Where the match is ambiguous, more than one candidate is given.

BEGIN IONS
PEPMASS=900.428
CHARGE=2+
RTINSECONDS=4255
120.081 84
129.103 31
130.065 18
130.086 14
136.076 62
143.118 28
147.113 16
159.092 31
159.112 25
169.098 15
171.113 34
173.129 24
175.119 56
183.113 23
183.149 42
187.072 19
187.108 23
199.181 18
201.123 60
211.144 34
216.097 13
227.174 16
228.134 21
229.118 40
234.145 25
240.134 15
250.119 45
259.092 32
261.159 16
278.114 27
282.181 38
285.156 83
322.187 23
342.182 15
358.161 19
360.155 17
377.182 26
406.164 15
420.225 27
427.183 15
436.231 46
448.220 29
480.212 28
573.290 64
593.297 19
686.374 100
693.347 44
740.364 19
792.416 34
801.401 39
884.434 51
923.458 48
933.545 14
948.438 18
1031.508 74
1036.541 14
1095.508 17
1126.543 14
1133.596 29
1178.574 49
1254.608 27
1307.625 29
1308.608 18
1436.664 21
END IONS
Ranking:
1. LSVEEFFM[+15.9949]DLHNFR, probability 99%
PTMs: oxidation on M8; Elemental formula: C82H118N20O24S; Calculated mass: 1798.8349 Da; Protein match: Protein diaphanous homolog 1 (DIAPH1, O60610)
Labelled peaks: 120.081 (F immonium); 173.129 (a(2)); 175.119 (y(1)); 183.113 (b(2)-H2O); 201.123 (b(2)); 282.181 (b(3)-H2O); 322.187 (y(2)); 358.161 (internal VEE); 406.164 (internal EEF); 436.231 (y(3)); 573.290 (y(4)); 686.374 (y(5)); 801.401 (y(6)); 884.434 (y(7)-CH4SO); 948.438 (y(7)); 1031.508 (y(8)-CH4SO); 1095.508 (y(8)); 1178.574 (y(9)-CH4SO); 1307.625 (y(10)-CH4SO); 1436.664 (y(11)-CH4SO)
Probable second peptide in the scan: AVNYVGAGTVEFIMDSK [z=2] - 147.113 (y(1)); 171.113 (b(2)); 234.145 (y(2)); 285.156 (b(3)); 448.220 (b(4)); 480.212 (y(4)); 593.297 (y(5)); 740.364 (y(6)); 1126.543 (y(10)); 1254.608 (y(12))

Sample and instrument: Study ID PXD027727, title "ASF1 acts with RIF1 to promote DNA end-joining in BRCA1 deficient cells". The biological material was derived from Homo sapiens. Sample conditions: strain: HEK293T; material: cells; genotype: overexpression of SFB-tagged ASF1A; treatment: bait: SFB-ASF1A; extract: tandem affinity purification. The protease used was trypsin. MS2 spectra: HCD, acquired on Q Exactive HF.